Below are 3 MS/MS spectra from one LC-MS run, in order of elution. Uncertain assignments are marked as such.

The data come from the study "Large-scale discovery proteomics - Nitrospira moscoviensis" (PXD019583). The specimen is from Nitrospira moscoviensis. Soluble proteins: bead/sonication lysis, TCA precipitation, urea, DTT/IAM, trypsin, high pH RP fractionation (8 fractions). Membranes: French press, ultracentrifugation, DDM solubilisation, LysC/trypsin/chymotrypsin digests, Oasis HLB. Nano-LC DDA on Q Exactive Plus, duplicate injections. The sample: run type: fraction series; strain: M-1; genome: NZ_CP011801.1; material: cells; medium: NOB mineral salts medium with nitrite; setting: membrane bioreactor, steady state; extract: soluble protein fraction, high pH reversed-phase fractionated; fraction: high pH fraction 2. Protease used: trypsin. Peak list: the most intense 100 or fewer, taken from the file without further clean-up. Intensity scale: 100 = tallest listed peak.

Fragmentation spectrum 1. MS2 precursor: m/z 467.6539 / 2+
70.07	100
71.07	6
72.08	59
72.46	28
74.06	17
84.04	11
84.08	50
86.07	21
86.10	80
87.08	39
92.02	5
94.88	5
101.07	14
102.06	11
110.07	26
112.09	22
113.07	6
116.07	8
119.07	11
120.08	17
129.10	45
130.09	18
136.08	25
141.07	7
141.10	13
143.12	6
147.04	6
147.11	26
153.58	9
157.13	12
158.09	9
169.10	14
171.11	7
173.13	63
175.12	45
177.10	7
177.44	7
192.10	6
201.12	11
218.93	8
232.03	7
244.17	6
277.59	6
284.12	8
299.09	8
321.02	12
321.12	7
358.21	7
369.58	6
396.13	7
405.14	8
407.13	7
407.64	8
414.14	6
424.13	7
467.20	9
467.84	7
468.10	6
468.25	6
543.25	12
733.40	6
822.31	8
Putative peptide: unidentified
Measured neutral mass: 933.293 Da

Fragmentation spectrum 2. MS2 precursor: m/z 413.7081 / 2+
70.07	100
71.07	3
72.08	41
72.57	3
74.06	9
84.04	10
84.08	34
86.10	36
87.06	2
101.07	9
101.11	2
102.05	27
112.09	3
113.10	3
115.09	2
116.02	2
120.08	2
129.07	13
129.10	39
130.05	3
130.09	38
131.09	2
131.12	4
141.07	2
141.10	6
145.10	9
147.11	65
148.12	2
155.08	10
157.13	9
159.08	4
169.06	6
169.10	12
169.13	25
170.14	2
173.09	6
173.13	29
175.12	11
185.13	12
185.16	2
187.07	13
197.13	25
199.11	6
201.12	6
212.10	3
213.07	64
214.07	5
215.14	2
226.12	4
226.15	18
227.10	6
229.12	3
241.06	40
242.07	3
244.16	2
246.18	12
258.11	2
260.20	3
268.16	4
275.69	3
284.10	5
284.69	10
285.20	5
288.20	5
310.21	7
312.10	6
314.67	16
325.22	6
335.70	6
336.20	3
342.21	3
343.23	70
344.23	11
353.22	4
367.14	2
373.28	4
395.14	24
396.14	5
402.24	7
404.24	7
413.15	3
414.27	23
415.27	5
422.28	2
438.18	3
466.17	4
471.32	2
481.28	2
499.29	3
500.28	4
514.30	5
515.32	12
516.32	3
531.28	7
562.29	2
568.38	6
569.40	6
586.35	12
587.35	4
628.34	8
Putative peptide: no confident match
Measured neutral mass: 825.402 Da

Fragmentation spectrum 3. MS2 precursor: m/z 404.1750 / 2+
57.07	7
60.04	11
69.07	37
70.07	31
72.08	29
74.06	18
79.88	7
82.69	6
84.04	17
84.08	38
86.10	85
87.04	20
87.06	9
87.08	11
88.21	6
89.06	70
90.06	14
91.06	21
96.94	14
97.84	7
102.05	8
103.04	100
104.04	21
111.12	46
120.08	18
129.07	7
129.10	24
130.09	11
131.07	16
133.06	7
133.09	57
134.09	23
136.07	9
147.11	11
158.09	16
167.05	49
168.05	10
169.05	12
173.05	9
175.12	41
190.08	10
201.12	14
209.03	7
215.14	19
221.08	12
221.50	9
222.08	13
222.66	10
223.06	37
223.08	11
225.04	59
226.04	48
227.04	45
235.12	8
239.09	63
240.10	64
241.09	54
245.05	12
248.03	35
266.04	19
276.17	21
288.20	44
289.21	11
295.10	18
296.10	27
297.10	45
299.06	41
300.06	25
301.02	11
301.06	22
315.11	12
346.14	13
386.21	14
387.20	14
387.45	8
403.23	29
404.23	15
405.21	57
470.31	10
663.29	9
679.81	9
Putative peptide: no confident match
Measured neutral mass: 806.335 Da